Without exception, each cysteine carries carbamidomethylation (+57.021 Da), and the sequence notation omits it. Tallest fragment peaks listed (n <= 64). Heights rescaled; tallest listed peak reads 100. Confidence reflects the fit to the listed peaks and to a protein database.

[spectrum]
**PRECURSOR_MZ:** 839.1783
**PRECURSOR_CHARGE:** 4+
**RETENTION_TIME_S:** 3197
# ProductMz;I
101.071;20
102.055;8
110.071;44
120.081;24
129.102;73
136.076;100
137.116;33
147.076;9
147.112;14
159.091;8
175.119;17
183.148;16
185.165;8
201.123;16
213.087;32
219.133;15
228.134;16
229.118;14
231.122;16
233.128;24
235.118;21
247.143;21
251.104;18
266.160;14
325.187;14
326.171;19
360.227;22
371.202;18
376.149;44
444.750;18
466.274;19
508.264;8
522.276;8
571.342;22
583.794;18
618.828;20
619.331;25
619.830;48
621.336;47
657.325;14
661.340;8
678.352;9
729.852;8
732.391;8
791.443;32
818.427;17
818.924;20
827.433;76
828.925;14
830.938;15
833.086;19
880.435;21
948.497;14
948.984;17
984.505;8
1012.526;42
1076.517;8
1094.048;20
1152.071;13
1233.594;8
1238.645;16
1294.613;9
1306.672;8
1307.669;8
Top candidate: KHSLPDLPYDYGALEPHINAQIMQLHHSK with an M+1 precursor
How sure: 90%
Could also be: none found
Modifications: none | Chemical formula: C151H230N42O43S | Protein's organism: Homo sapiens | Measured neutral mass: 3352.684 Da (M+1 peak)
Fragment matches: 101.071 (immonium Q); 102.055 (immonium E); 110.071 (immonium H); 129.102 (y1-H2O); 136.076 (immonium Y); 147.112 (y1); 201.123 (internal SL); 213.087 (internal PD); 228.134 (internal IN); 229.118 (internal DL); 235.118 (internal PH); 266.160 (b2); 326.171 (internal LPD); 371.202 (y3); 376.149 (internal PYD); 444.750 (b8^2); 466.274 (b4); 508.264 (y4); 583.794 (b10^2); 621.336 (y5); 661.340 (internal PHINAQ); 678.352 (b6); 791.443 (b7); 818.427 (y14-H2O^2); 818.924 (y14-NH3^2); 827.433 (y14^2); 880.435 (y7); 948.497 (y16^2); 1012.526 (y18^2); 1094.048 (y19^2); 1306.672 (y11); 1307.669 (y11 isotope)

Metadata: The biological source of the sample is Homo sapiens. The sample: material: cell lysate; method: SILAC, Q Exactive; silac pair: MCF-10A vs MCF-7. The technique used to fragment the peptides was HCD.